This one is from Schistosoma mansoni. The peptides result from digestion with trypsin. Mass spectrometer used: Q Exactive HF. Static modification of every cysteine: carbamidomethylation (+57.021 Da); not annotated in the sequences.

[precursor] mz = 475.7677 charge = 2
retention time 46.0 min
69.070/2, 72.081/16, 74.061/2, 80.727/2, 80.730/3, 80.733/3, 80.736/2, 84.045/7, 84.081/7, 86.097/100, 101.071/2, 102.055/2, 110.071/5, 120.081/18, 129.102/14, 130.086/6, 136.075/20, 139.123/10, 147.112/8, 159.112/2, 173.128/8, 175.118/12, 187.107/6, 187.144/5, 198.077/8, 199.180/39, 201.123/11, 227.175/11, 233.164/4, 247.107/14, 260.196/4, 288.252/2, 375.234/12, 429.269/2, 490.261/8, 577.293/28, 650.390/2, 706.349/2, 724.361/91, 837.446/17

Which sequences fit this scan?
{"ILFSDTVR": 0.99}

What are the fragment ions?
72.081 = V immonium | 74.061 = T immonium | 86.097 = L/I immonium | 120.081 = F immonium | 173.128 = int TV-28 | 175.118 = y1 | 199.180 = a2 | 201.123 = int TV | 227.175 = b2 | 375.234 = y3 | 490.261 = y4 | 577.293 = y5 | 706.349 = y6-18 | 724.361 = y6 | 837.446 = y7

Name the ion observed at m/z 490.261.
At m/z 490.261 the ion is y4, which denotes the last 4 residues (DTVR), charge 1+.